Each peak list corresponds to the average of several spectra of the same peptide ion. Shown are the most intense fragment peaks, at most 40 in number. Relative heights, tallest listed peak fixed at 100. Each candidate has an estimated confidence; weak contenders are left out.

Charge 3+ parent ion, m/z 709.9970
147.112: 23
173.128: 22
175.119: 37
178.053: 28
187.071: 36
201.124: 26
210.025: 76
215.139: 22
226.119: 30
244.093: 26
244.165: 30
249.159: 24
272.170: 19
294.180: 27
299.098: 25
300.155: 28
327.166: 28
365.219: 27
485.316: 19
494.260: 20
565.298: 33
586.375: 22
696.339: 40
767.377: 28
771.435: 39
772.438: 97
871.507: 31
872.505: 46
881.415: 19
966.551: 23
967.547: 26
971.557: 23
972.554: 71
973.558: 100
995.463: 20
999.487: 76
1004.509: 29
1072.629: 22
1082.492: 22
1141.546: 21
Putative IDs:
  VNKQEDANFSNNAMAEAFK: 99%
Theoretical neutral mass: 2126.9691 Da | Intensity explained: 19% | Backbone bonds with an ion: 10 of 18 | Source protein: Small ribosomal subunit protein bS1 (rpsA, P0AG67) | Organism: Escherichia coli
Labelled peaks: [(147.112, "y1"), (294.180, "y2"), (365.219, "y3"), (494.260, "y4"), (565.298, "y5"), (696.339, "y6"), (767.377, "y7"), (881.415, "y8"), (995.463, "y9"), (1082.492, "y10")]

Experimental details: Sample origin: Escherichia coli. Fragmentation: HCD.